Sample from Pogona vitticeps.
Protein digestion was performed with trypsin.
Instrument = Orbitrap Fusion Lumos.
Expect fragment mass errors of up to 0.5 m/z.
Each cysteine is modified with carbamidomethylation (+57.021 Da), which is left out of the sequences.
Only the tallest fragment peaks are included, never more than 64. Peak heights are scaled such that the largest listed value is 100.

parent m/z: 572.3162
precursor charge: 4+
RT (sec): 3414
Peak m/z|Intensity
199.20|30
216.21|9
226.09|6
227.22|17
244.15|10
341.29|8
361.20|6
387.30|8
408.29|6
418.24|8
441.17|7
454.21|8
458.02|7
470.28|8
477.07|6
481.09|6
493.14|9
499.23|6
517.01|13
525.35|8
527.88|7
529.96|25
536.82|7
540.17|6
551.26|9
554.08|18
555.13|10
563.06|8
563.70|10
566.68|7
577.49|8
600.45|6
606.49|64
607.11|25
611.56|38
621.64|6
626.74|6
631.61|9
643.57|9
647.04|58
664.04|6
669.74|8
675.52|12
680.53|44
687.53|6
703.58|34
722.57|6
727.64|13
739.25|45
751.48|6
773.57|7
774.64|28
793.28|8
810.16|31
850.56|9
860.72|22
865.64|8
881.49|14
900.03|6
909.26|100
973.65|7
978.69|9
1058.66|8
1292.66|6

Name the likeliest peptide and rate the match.
  IINEPTAAAIAYGLDKKVGGER (very strong)

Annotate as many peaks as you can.
199.20 [a2] | 227.22 [b2] | 361.20 [y3] | 387.30 [y7^2] | 418.24 [y4] | 470.28 [b4] | 493.14 [y14^3] | 499.23 [y5-H2O] | 517.01 [y5] | 529.96 [y10^2] | 606.49 [y18^3] | 611.56 [y11^2] | 643.57 [b13^2 or y19-H2O^3] | 647.04 [y12^2] | 687.53 [y20^3] | 703.58 [y13^2] | 739.25 [b7 or y14^2] | 774.64 [y15^2] | 793.28 [b8-NH3] | 810.16 [y16^2 or b8] | 860.72 [y17^2] | 881.49 [b9] | 900.03 [y18-H2O^2] | 909.26 [y18^2] | 973.65 [y19^2] | 1058.66 [y10] | 1292.66 [y12]

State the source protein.
Heat shock cognate 71 kDa protein-like (LOC110089618, A0A6J0VCT5), residues 172 to 193.

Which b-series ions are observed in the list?
b2, b4 and b9.

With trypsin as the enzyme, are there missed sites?
The chain stayed uncut after K16 and K17, which makes 2.

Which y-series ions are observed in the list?
y3, y4, y5, y7, y10, y11, y12, y13, y14, y15, y17, y18, y19 and y20.